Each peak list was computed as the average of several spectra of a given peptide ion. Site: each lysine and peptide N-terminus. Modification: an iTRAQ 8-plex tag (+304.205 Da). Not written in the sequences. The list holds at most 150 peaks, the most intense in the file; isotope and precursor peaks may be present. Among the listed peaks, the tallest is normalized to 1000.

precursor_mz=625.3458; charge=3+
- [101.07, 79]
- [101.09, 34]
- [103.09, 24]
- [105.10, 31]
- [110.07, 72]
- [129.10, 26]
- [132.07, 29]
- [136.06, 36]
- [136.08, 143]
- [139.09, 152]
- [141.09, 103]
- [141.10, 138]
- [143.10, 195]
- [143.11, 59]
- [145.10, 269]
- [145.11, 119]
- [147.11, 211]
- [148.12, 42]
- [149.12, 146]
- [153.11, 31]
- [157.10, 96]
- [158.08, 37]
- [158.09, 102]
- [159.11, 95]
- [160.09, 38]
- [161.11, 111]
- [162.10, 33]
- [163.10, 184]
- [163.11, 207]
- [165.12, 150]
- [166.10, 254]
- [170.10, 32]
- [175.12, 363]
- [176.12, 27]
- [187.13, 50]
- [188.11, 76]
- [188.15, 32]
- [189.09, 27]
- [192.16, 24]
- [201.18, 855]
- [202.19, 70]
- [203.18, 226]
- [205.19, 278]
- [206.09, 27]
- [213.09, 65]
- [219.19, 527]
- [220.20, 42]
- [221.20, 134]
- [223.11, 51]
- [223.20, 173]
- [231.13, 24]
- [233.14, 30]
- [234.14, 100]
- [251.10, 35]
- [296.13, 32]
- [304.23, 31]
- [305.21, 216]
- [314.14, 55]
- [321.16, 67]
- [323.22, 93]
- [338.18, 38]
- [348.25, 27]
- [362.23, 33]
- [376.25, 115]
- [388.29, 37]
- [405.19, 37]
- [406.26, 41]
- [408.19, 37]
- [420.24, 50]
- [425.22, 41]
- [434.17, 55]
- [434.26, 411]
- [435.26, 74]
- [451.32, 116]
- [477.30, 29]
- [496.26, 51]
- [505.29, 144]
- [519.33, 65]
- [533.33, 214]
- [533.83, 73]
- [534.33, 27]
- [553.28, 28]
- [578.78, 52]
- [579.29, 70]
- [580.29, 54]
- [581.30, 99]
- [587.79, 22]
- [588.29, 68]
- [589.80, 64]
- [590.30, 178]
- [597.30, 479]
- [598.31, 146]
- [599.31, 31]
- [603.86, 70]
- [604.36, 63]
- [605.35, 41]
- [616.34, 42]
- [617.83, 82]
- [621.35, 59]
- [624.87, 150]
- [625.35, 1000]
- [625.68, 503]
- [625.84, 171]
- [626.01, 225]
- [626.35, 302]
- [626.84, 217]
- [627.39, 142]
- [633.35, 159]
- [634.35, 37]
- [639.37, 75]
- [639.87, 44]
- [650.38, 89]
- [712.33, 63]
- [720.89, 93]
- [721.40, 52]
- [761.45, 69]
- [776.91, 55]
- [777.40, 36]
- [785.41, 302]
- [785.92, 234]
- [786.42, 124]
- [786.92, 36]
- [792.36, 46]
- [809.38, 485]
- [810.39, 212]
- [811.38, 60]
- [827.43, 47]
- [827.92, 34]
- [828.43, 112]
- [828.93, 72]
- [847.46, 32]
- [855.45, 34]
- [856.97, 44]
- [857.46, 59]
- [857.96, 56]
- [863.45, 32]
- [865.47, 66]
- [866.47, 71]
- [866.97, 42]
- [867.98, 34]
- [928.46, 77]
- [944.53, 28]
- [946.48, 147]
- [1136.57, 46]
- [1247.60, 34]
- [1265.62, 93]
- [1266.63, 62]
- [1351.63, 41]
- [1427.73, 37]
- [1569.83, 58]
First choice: EAQKPDTASYR, probability 99%
Molecular formula: C67[13C]14H132N22[15N]2O26; Backbone bonds with an ion: 10 of 10
Ion assignments: 625.35 precursor 3+ | 625.68 precursor 3+ M+1 | 809.38 y7 | 597.30 y5 | 434.26 b1 | 175.12 y1 | 626.35 precursor 3+ M+3 | 626.01 precursor 3+ M+2 | 305.21 whole tag | 533.33 b4 2+ | 810.39 y7 M+1 | 633.35 b3 | 598.31 y5 M+1 | 505.29 b2 | 136.08 immonium Y | 158.09 y1-NH3 | 720.89 y10 2+ | 101.07 immonium Q | 639.37 b6 2+ | 435.26 b1 M+1 | 533.83 b4 2+ M+1 | 579.29 y5-H2O | 321.16 y2-NH3 | 712.33 y6 | 811.38 y7 M+2 | 621.35 y8 2+ | 314.14 int PDT | 580.29 y5-H2O M+1 | 721.40 y10 2+ M+1 | 496.26 y4 | 792.36 y7-NH3 | 639.87 b6 2+ M+1 | 605.35 a3 | 406.26 a1 | 425.22 y3 | 338.18 y2 | 405.19 y7 2+ | 408.19 y3-NH3 | 634.35 b3 M+1 | 296.13 int PDT-H2O | 599.31 y5 M+2 | 477.30 a2 | 534.33 b4 2+ M+2

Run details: The sample analysed here came from Escherichia coli. MS2 fragmentation method: HCD.